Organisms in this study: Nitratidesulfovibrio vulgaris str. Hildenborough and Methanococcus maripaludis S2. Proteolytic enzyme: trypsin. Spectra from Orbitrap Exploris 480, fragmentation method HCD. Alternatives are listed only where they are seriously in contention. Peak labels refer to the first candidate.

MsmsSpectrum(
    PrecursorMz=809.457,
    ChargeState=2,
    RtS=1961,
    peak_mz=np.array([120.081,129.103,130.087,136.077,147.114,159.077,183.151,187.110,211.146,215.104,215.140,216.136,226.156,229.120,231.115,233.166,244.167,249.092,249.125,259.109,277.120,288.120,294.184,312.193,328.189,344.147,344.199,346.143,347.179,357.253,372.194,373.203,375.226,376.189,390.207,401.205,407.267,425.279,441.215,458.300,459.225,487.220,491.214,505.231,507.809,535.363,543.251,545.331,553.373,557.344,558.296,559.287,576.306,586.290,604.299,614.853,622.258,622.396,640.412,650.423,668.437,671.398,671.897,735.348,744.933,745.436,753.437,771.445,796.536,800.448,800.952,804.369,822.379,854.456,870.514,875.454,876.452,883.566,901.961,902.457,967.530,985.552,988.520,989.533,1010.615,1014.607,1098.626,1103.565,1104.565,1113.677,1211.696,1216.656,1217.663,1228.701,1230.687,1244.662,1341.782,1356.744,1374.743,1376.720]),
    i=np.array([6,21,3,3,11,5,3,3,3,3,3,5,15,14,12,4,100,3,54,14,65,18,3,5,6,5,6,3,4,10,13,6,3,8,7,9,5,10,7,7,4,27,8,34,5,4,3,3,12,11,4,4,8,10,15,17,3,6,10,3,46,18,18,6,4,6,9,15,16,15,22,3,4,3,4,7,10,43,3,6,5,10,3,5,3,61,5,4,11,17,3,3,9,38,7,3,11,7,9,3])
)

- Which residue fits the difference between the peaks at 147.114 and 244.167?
  The separation is 97.053, consistent with proline (P) at residue mass 97.053.

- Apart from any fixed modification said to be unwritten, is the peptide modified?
  No, none to report.

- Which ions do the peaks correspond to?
  y1 +K 147.114 | y2 +P 244.167 | y3 +L 357.253 | y4 +T 458.300 | y6 +PL 668.437 | y7 +K 796.536 | y8 +S 883.566 | y9 +M 1014.607 | y9++ 507.809 | y10 +V 1113.677 | y10++ 557.344 | y11 +D 1228.701 | y11++ 614.853 | y12 +I 1341.782 | y12++ 671.398 | y13++ +F 744.933 | b2 +EF 277.120 | b3 +I 390.207 | b4 +D 505.231 | b5 +V 604.299 | b6 +M 735.348 | b7 +S 822.379 | b12 1374.743 | y1-H2O 129.103 | y1-NH3 130.087 | y2-H2O 226.156 | y5-H2O 553.373 | y6-H2O 650.423 | b2-H2O 259.109 | b3-H2O 372.194 | b4-H2O 487.220 | b5-H2O 586.290 | b7-H2O 804.369 | b12-H2O 1356.744 | a2 249.125 | a5 576.306 | prec-H2O++ 800.448 | prec-NH3++ 800.952 | int PL-CO 183.151 | int DV-CO 187.110 | int PL 211.146 | int DV 215.104 | int LT 215.140 | int SK 216.136 | int ID 229.120 | int PLT-H2O 294.184 | int PLT 312.193 | int IDV 328.189 | int DVM 346.143 | int MSK 347.179 | int FID 376.189 | int PLTL 425.279 | immonium F 120.081 | y12++ iso1 671.897 | y13++ iso1 745.436

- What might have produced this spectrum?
  EFIDVMSKPLTLPK (high)